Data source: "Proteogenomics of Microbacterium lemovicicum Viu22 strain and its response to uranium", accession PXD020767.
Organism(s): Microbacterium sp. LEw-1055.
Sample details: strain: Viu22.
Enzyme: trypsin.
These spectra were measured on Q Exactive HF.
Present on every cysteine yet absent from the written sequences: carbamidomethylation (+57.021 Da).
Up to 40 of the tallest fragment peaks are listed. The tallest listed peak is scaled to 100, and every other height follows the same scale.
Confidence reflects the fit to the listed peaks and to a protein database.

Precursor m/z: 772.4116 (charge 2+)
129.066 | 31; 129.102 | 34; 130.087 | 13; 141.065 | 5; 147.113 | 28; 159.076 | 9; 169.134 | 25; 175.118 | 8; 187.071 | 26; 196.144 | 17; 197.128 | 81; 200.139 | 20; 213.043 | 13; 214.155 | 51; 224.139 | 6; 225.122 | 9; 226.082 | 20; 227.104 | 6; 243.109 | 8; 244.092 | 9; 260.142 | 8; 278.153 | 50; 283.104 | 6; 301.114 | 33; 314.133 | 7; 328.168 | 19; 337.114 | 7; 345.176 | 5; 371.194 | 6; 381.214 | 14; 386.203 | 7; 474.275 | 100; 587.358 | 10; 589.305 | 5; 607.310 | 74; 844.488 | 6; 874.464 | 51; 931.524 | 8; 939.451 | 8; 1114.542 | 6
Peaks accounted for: 129.102 -> y1-H2O+, 130.087 -> y1-NH3+, 147.113 -> y1+, 214.155 -> a2+, 224.139 -> b2-H2O+, 225.122 -> b2-NH3+, 260.142 -> y2-H2O+, 278.153 -> y2+, 328.168 -> internal PVM, 345.176 -> internal SSGI, 371.194 -> b3+, 474.275 -> y4+, 587.358 -> y5+, 844.488 -> y8+, 931.524 -> y9+, 939.451 -> b9-H2O+
Top candidate: QIENQSSGIIPVMK
Probability: 0.99
Close rivals: none
Mods: none | Precursor error: +0.7 ppm | Backbone bonds with an ion: 7 of 13 | Neutral mass: 1542.809 Da | Residues the ladder does not order: Q1-E3, N4-Q5, S7-I9, P11-V12
Another precursor seems to contribute: GENIQEPGIPESFK/2 at m/z 772.88, with 187.071 -> b2+, 301.114 -> b3+, 381.214 -> y3+, 607.310 -> y5+, 874.464 -> y8+